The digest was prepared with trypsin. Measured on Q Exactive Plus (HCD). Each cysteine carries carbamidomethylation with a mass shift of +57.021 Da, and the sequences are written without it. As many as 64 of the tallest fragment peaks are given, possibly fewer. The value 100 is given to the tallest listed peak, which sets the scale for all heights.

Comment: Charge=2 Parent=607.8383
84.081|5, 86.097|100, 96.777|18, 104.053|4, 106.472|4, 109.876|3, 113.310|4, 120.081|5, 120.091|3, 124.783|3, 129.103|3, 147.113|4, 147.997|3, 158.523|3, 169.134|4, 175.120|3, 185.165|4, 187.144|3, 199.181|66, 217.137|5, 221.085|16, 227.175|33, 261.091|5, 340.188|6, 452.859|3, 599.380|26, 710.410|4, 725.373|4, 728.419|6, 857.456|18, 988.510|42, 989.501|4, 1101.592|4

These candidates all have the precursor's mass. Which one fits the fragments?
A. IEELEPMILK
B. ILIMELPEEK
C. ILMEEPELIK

Answer C: ILMEEPELIK.

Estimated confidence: almost certain
Explained peaks:
mz,ion
84.081,imm(K-NH3)
86.097,imm(L/I)
104.053,imm(M)
129.103,y1-H2O
147.113,y1
199.181,a2
227.175,b2
261.091,int(ME)
340.188,int(PEL)
599.380,y5
710.410,y6-H2O
728.419,y6
857.456,y7
988.510,y8
1101.592,y9